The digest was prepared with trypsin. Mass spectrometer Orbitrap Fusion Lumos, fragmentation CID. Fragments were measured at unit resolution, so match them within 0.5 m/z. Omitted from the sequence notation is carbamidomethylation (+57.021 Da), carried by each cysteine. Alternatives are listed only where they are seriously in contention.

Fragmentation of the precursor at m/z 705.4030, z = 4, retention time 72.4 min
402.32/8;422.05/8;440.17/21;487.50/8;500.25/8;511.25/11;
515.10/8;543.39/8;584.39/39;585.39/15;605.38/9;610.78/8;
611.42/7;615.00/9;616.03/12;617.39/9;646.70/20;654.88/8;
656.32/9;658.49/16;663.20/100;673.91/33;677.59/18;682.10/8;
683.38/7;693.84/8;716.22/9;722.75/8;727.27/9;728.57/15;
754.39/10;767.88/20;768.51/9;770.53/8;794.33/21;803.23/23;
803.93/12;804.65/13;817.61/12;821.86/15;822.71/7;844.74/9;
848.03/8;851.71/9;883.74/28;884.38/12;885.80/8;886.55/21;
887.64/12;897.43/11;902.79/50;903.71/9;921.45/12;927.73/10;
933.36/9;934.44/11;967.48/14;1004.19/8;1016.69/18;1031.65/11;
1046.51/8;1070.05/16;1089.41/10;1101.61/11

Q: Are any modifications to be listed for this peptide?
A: No reportable modification.

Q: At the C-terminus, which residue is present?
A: Lysine (K)

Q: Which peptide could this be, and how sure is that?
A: IGPGDAYLVSQIAELAHRPTLIALATK
Est. probability: 0.99
Other contenders: none

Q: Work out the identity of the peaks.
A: 422.05 is b5-H2O+, 440.17 is b5+, 616.03 is y17+++ or y6+, 673.91 is b7+, 902.79 is y26+++, 1016.69 is y19++

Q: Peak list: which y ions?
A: y19 and y26.

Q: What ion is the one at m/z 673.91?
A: The peak at m/z 673.91 belongs to b7+, i.e. the first 7 residues (IGPGDAY), charge 1+.